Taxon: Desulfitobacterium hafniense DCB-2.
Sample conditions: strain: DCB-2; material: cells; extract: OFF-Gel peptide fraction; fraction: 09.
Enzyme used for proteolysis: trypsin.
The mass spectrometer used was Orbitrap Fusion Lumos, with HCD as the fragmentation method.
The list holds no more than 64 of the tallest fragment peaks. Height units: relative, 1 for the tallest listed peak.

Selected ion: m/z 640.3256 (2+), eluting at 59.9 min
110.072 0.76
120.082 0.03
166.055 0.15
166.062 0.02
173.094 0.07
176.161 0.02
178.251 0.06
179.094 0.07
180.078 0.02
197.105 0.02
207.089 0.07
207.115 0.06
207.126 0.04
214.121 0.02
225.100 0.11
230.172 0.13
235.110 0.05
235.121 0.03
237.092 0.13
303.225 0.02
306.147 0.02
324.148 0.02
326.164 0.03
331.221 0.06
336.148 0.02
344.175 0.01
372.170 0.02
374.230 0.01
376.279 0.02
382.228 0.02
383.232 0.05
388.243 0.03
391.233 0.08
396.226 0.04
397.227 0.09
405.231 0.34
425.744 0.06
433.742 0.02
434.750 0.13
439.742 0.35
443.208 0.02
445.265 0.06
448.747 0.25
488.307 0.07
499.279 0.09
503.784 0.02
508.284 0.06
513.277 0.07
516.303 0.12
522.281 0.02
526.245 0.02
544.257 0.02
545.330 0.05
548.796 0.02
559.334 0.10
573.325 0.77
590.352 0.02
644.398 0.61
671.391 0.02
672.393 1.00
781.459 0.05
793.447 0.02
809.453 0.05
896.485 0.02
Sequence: [+229.1629]-TGGAGVHSFAM[+15.9949], secure, 99%
Modifications: a TMT 6/10/11-plex tag on the N-terminus and oxidation on M11
Theoretical neutral mass: 1278.6230 Da
Backbone bonds with an ion: 10 of 10
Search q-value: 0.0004
Species: Desulfitobacterium hafniense
Observed mass: 1278.637 Da
Order taken from the database: none
Assignments: y_1 +M[+15.9949] 166.055 | y_2 +A 237.092 | b_1 +[+229.1629]-T 331.221 | b_2 +G 388.243 | b_3 +G 445.265 | b_4 +A 516.303 | b_5 +G 573.325 | b_6 +V 672.393 | b_7 +H 809.453 | b_7++ 405.231 | b_8 +S 896.485 | b_8++ 448.747 | b_9++ +F 522.281 | y_2-CH4SO 173.094 | y_5-CH4SO 544.257 | b_7-H2O++ 396.226 | b_8-H2O++ 439.742 | b_9-H2O++ 513.277 | b_10-H2O++ 548.796 | a_1 303.225 | a_4 488.307 | a_5 545.330 | a_6 644.398 | a_7 781.459 | int(HS-CO) 197.105 | int(HS-H2O) 207.089 | int(SF-CO) 207.115 | int(HS) 225.100 | int(SF) 235.110 | int(SFA) 306.147 | int(HSF) 372.170 | int(HSFA) 443.208 | imm H 110.072 | imm F 120.082 | whole tag 230.172